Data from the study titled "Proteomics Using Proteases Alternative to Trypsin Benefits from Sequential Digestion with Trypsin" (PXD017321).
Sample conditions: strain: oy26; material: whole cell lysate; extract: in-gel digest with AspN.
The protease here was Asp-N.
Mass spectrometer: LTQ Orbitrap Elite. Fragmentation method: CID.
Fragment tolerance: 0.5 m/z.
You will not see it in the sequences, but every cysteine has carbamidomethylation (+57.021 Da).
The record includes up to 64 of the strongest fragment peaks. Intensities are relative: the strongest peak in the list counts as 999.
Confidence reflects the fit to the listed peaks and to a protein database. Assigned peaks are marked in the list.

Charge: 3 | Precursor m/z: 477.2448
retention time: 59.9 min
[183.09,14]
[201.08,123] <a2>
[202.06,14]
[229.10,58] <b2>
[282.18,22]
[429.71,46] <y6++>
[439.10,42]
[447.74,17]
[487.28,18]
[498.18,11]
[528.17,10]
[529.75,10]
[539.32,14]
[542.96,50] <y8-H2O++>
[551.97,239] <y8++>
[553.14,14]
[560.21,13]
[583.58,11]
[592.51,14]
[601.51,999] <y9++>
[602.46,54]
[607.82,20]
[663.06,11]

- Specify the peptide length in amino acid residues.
  It contains 11 residues.

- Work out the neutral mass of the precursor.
  Neutral mass = 3 × (m/z − 1.00728) = 1428.713 Da.

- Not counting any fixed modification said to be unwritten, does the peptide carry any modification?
  No, nothing to report.

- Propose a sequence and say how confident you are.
  * DLVEDYKKKYE: very high

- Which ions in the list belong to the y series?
  y6, y8 and y9.